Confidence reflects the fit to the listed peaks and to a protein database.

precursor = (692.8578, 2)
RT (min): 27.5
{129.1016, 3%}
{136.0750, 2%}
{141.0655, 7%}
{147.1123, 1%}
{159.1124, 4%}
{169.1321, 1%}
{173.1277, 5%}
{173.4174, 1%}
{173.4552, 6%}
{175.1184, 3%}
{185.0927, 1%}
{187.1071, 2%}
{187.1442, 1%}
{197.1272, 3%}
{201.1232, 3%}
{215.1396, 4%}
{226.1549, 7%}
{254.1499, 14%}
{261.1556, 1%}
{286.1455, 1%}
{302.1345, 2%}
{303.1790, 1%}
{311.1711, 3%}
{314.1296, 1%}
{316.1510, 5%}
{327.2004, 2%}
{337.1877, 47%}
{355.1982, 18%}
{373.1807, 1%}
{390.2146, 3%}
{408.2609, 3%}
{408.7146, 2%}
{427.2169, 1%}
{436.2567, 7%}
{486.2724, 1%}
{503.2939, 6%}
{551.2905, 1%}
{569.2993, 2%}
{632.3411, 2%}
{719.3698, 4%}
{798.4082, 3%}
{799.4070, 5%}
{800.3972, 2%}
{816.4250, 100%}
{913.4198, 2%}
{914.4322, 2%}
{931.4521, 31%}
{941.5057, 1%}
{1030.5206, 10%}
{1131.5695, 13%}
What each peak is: 175.1184 y1 +R, 303.1790 y2 +Q, 390.2146 y3 +S, 503.2939 y4 +L, 632.3411 y5 +E, 719.3698 y6 +S, 816.4250 y7 +P, 408.7146 y7++, 931.4521 y8 +D, 1030.5206 y9 +V, 1131.5695 y10 +T, 141.0655 b2 +[Delta:H(2)C(2)]-GG, 254.1499 b3 +I, 355.1982 b4 +T, 569.2993 b6 +VD, 286.1455 y2-NH3, 373.1807 y3-NH3, 486.2724 y4-NH3, 798.4082 y7-H2O, 799.4070 y7-NH3, 914.4322 y8-NH3, 337.1877 b4-H2O, 436.2567 b5-H2O, 551.2905 b6-H2O, 226.1549 a3, 173.1277 int TV-CO, 185.0927 int PS, 187.1442 int IT-CO, 197.1272 int IT-H2O, 201.1232 int TV, 215.1396 int IT, 316.1510 int TVD
Match: [Delta:H(2)C(2)]-GGITVDPSELSQR
Confidence in the match: probable
Modified residues: an acetaldehyde adduct on the N-terminus
Calculated mass: 1383.6994 Da
Mass error: +1.2 ppm
Explained intensity: 89%
Species: Fusobacterium nucleatum
Residues the ladder does not order: G1-G2

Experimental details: This one is from Fusobacterium nucleatum subsp. nucleatum ATCC 23726. Recorded for this sample: strain: ATCC 23726. Enzymatic digestion was performed using trypsin. Instrument = Orbitrap Fusion; fragmentation = HCD.